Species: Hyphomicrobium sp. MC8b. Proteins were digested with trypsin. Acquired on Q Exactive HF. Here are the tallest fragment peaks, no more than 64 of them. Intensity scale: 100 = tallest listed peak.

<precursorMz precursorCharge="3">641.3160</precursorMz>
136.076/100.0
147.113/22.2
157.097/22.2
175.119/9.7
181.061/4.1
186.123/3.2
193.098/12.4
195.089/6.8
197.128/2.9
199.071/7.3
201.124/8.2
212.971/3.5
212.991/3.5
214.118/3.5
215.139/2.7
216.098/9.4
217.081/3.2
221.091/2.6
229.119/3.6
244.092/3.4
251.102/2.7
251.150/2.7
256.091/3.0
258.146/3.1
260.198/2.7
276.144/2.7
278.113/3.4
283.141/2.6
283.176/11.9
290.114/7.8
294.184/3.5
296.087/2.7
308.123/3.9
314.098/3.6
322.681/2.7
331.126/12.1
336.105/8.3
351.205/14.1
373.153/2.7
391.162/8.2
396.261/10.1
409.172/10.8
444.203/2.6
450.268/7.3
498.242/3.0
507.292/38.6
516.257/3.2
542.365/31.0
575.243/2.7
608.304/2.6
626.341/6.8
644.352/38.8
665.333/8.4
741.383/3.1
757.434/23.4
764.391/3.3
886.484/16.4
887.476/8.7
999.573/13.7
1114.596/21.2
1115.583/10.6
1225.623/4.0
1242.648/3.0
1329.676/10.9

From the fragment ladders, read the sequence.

A precursor at m/z 641.3160 with charge 3+ means a neutral mass of 1920.926 Da.

y ions in order from the C-terminus, measured from water plus a proton (19.018):
y1 147.113: +128.095 = K
y2 294.184: +147.071 = F
y3 351.205: +57.021 = G
y4 450.268: +99.063 = V
y5 507.292: +57.024 = G
y6 644.352: +137.060 = H
y7 757.434: +113.082 = L/I
y8 886.484: +129.050 = E
y9 999.573: +113.089 = L/I
y10 1114.596: +115.023 = D
y11 1242.648: +128.052 = Q
y12 1329.676: +87.028 = S
Taking the last y ion from MH+ leaves 592.26 = an unresolved gap

b series, read from the N-terminus, beginning at a proton (1.007):
b(n) 157.097: +156.090 = possibly R, or G + V (order not shown)
b(n) 258.146: +101.049 = T

Given the precursor mass, the b ion at 258.146 and the y ion at 1329.676 break bonds that are 335.12 apart: an unresolved gap

Result: <gap 156.090>T<gap 335.12>SQDLELHGVGFK, incomplete where a mass is shown. Mass does not tell L from I, so L stands for either.

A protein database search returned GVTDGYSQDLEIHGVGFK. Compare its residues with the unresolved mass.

Gap 156.090 -> GV (156.090)
Gap 335.12 -> DGY (335.112)
The whole peptide comes to 1920.922 Da, against 1920.926 measured.

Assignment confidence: 0.99
Labelled peaks: {"147.113": "y1 +K", "294.184": "y2 +F", "351.205": "y3 +G", "450.268": "y4 +V", "507.292": "y5 +G", "644.352": "y6 +H", "322.681": "y6^2", "757.434": "y7 +I", "886.484": "y8 +E", "999.573": "y9 +L", "1114.596": "y10 +D", "1242.648": "y11 +Q", "1329.676": "y12 +S", "665.333": "y12^2", "157.097": "b2 +GV", "258.146": "b3 +T", "1225.623": "y11-NH3", "575.243": "b6-H2O", "193.098": "int. GY-CO", "195.089": "int. HG", "199.071": "int. TD-H2O", "201.124": "int. VT", "214.118": "int. GVG", "216.098": "int. SQ", "217.081": "int. TD", "221.091": "int. GY", "229.119": "int. DL", "244.092": "int. QD", "251.102": "int. YS", "251.150": "int. IH", "290.114": "int. GYS-H2O", "308.123": "int. GYS", "331.126": "int. SQD", "136.076": "Imm-Y"}